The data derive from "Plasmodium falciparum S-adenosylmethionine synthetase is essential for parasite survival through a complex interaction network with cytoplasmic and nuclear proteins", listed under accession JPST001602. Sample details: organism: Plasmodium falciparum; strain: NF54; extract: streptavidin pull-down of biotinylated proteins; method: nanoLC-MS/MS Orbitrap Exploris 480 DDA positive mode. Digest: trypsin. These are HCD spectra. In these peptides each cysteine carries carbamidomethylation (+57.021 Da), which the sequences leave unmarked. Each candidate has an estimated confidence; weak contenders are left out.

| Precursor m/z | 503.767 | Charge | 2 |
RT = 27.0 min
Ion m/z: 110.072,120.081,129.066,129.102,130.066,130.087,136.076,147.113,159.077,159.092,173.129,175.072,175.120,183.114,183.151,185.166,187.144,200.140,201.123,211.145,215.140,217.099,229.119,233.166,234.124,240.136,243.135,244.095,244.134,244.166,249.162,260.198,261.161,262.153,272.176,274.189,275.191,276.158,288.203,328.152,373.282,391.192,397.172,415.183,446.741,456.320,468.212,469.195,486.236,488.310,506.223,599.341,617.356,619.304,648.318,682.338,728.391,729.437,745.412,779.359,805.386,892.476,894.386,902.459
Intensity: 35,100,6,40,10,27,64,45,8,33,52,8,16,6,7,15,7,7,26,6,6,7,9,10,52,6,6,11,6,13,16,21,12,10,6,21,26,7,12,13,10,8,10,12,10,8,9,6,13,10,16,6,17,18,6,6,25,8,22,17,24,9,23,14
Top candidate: NFQEDLLK (prob. 99%)
Elemental formula: C45H71N11O15
Matched intensity: 36%
Fragment matches: 120.08 F immonium, 234.12 a2, 147.11 y1, 129.10 y1-H2O, 130.09 y1-NH3, 728.39 y6-NH3, 745.41 y6, 260.20 y2, 617.36 y5, 373.28 y3, 446.74 y7^2, 488.31 y4, 892.48 y7, 599.34 y5-H2O